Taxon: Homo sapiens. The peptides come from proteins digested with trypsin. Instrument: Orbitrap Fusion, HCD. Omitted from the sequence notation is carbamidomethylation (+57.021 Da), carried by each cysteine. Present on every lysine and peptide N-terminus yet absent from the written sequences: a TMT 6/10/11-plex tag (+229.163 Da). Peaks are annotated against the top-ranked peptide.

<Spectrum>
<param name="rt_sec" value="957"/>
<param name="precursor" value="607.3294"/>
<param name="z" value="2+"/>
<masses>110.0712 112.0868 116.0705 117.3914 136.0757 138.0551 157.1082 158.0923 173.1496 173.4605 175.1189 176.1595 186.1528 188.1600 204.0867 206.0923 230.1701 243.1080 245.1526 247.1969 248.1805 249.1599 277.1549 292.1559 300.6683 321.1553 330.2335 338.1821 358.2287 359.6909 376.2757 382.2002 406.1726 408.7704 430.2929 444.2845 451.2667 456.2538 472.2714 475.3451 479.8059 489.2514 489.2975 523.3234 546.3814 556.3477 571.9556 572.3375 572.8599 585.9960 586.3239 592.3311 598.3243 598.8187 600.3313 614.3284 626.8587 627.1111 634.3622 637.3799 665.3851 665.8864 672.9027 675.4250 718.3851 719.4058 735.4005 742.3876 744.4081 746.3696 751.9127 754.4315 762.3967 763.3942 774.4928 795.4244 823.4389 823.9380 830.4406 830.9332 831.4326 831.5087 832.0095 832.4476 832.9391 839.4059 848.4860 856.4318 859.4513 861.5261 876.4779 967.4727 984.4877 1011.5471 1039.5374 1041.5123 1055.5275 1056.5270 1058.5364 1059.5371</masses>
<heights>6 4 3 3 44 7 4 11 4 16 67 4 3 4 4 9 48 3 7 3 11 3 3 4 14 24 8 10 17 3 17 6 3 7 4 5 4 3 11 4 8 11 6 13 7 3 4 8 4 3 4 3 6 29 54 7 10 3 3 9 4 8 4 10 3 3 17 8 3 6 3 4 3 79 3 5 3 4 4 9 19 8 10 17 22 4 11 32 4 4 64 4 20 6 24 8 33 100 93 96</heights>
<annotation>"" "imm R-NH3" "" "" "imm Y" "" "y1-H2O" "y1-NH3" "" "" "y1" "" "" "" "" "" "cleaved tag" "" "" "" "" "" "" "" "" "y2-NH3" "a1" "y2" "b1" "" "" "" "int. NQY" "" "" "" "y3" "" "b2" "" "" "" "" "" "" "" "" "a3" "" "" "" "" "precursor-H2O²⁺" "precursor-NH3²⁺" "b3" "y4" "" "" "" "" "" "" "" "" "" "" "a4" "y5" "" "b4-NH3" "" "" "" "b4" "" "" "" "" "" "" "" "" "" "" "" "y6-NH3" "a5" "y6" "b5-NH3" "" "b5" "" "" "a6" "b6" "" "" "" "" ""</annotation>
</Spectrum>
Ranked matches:
  QNQYIYR, probability 0.99
Modifications: only the fixed ones; Formula: C52[13C]4H85N14[15N]O15; Mass error: -1.0 ppm; Matched intensity: 45%; Source protein: Nuclear pore membrane glycoprotein 210-like (NUP210L, Q5VU65)